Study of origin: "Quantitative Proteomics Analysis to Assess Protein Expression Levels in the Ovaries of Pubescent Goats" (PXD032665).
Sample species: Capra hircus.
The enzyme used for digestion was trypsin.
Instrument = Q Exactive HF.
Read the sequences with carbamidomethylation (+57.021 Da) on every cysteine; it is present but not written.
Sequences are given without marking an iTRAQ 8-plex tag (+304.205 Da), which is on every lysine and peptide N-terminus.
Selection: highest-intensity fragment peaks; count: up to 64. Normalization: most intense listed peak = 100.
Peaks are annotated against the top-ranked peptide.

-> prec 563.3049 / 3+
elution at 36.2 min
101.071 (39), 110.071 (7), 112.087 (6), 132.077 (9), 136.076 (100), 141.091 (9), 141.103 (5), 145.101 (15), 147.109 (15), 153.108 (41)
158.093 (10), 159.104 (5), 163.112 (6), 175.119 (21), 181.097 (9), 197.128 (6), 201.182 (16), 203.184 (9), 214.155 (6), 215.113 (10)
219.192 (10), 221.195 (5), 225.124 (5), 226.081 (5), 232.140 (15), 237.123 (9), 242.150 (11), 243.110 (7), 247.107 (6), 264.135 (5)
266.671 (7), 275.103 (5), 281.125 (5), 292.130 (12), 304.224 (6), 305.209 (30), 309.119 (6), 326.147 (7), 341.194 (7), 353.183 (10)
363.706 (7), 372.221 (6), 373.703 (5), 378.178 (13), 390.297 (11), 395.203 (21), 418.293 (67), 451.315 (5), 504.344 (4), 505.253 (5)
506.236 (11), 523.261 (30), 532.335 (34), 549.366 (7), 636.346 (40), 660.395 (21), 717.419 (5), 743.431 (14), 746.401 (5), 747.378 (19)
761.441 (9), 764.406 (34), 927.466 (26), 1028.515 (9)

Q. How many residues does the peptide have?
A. The peptide is 11 residues long.

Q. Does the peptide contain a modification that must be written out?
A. None.

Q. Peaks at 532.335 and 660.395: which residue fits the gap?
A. The residue mass of glutamine (Q) is 128.059, which matches the gap of 128.060.

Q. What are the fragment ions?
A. imm(Q) at 101.071, imm(R-NH3) at 112.087, imm(Y) at 136.076, y1-NH3 at 158.093, y1 at 175.119, internal-QL-CO at 214.155, y2-NH3 at 215.113, y2 at 232.140, internal-QL at 242.150, internal-NQ at 243.110, internal-YQ-CO at 264.135, internal-YQ at 292.130, y3-NH3 at 378.178, a1 at 390.297, y3 at 395.203, b1 at 418.293, a2 at 504.344, y4-H2O at 505.253, y4-NH3 at 506.236, y4 at 523.261, b2 at 532.335, y5 at 636.346, b3 at 660.395, b4-H2O at 743.431, y6-NH3 at 747.378, b4 at 761.441, y6 at 764.406, y7 at 927.466, y8 at 1028.515

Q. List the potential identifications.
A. INQTYQLQYGR (99%)

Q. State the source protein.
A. Annexin (A0A8C2NUZ1), residues 126 to 136; it is shared, with other genes numbering 2.

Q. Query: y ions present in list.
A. y1, y2, y3, y4, y5, y6, y7 and y8.

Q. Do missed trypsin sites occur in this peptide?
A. It has none.

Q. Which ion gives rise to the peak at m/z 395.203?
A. Peak m/z 395.203 -> y3: the last 3 residues (YGR), charge 1+.